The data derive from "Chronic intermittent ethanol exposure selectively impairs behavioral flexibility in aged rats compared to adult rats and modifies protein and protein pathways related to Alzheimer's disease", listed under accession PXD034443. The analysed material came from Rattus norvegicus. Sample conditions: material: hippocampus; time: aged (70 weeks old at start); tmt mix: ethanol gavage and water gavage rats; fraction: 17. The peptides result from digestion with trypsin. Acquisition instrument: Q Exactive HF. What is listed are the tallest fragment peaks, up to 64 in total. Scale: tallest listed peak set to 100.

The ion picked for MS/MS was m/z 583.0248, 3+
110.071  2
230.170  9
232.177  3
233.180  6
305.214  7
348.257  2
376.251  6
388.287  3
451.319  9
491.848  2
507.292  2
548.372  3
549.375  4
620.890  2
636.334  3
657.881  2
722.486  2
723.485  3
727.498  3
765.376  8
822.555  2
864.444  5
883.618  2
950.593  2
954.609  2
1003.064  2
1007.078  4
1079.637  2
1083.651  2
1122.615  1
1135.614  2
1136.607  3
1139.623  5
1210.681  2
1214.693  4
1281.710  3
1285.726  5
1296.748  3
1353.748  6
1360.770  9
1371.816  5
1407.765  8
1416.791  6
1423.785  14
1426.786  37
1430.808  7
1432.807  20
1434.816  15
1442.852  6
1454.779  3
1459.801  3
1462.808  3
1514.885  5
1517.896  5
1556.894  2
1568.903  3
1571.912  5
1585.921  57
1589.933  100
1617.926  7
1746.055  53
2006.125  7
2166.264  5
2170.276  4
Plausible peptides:
- [TMTpro]-AMDIEK[TMTpro]K[TMTpro] (0.90)
Modified residues: a TMTpro tag on the N-terminus, a TMTpro tag on K6 and a TMTpro tag on K7
Chemical formula: C59[13C]21H138N12[15N]6O21S
Monoisotopic mass: 1746.0531 Da
Bonds covered: 4 of 6
Protein's organism: Rattus norvegicus
Peak identities:
110.071  2 (none)
230.170  9 (none)
232.177  3 (none)
233.180  6 (none)
305.214  7 (whole tag)
348.257  2 (a_1)
376.251  6 (b_1)
388.287  3 (none)
451.319  9 (y_1)
491.848  2 (none)
507.292  2 (b_2)
548.372  3 (none)
549.375  4 (none)
620.890  2 (y_5^2+)
636.334  3 (none)
657.881  2 (none)
722.486  2 (none)
723.485  3 (none)
727.498  3 (none)
765.376  8 (none)
822.555  2 (none)
864.444  5 (b_5)
883.618  2 (y_2)
950.593  2 (none)
954.609  2 (none)
1003.064  2 (none)
1007.078  4 (none)
1079.637  2 (none)
1083.651  2 (none)
1122.615  1 (none)
1135.614  2 (none)
1136.607  3 (none)
1139.623  5 (none)
1210.681  2 (none)
1214.693  4 (none)
1281.710  3 (none)
1285.726  5 (none)
1296.748  3 (b_6)
1353.748  6 (none)
1360.770  9 (none)
1371.816  5 (y_6)
1407.765  8 (none)
1416.791  6 (none)
1423.785  14 (none)
1426.786  37 (none)
1430.808  7 (none)
1432.807  20 (none)
1434.816  15 (none)
1442.852  6 (none)
1454.779  3 (none)
1459.801  3 (none)
1462.808  3 (none)
1514.885  5 (none)
1517.896  5 (none)
1556.894  2 (none)
1568.903  3 (none)
1571.912  5 (none)
1585.921  57 (none)
1589.933  100 (none)
1617.926  7 (none)
1746.055  53 (none)
2006.125  7 (none)
2166.264  5 (none)
2170.276  4 (none)